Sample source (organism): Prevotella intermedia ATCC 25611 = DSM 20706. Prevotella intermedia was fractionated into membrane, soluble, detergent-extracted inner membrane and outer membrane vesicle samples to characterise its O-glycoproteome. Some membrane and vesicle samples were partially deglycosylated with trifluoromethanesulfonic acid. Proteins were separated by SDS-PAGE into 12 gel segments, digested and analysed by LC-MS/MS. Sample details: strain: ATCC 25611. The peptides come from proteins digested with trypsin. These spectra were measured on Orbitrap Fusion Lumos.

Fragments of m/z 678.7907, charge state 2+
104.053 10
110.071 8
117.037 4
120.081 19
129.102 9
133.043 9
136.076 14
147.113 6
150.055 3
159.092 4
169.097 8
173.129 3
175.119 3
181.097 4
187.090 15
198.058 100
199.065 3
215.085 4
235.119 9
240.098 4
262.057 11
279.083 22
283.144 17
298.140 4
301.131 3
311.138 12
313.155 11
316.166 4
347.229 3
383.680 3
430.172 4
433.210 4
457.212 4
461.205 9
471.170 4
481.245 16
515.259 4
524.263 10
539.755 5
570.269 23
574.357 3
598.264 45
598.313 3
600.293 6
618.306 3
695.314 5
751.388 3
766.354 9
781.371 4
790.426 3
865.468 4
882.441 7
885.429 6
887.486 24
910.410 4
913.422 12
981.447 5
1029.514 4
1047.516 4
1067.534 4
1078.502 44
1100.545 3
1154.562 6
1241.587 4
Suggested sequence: MM(+15.99)PAEYHPAFF
Match confidence: 70%
Alternatives: M(+15.99)MPAEYHPAFF, 30%
Positional isomers that this scan does not fully resolve.
Fragment matches for the leading candidate: imm(M) 104.053, imm(H) 110.071, imm(F) 120.081, imm(Y) 136.076, b2-CH4SO 215.085, b2 279.083, PAE internal 298.140, y2 313.155, PAF internal 316.166, EYH internal 430.172, PAEY internal 461.205, y4 481.245, y9++ 539.755, PAEYH internal 598.264, y5 618.306, PAEYHP internal 695.314, y6 781.371, y7 910.410, y8 981.447, y9 1078.502